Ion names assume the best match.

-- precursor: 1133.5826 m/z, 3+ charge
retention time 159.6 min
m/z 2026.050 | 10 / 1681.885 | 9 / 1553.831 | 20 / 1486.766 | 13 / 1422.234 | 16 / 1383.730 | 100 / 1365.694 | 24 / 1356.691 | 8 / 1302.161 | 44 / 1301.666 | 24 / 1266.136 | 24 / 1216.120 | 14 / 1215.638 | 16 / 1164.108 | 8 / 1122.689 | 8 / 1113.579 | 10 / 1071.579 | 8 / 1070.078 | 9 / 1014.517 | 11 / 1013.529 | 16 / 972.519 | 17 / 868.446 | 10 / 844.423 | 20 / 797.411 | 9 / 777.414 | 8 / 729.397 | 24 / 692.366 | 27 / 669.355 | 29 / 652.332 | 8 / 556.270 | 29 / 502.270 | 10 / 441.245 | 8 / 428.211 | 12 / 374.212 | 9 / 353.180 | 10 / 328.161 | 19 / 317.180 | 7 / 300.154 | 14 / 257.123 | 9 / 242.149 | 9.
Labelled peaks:
ion	m/z
internal QL	242.149
internal QQ	257.123
b3	300.154
internal AQQ	328.161
y3	374.212
b4	428.211
internal IAQQ	441.245
y4	502.270
b5	556.270
b6-NH3	652.332
b6	669.355
y12++	692.366
y6	729.397
y14++	777.414
b7	797.411
y7	844.423
b8	868.446
y8	972.519
y19++	1013.529
y20++	1070.078
y9	1071.579
y21++	1113.579
y22++	1164.108
y24++	1266.136
y25++	1301.666
y25++ iso1	1302.161
y26-H2O++	1356.691
y26++	1365.694
y12	1383.730
y27++	1422.234
y14	1553.831
y15	1681.885
y19	2026.050
Possible peptides:
1. DIAQQLQATCTSLGSSIQGLPTNVKDQVQQAR (0.99)
Modifications: none; Calculated mass: 3397.7260 Da; Explained intensity: 88%; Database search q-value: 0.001; Residues whose order the peaks leave open: D1-A3, T9-C10, G14-I17, G19-L20, P21-N23, Q27-V28, Q30-R32

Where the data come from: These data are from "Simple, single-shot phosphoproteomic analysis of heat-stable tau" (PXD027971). The study's record names Macaca mulatta and Rattus norvegicus. Conditions of this sample: material: dorsolateral prefrontal cortex; time: 28.6 years of age; age group: aged; extract: heat-stable fraction, total lysate (unenriched). The protease here was trypsin. MS used: Q Exactive.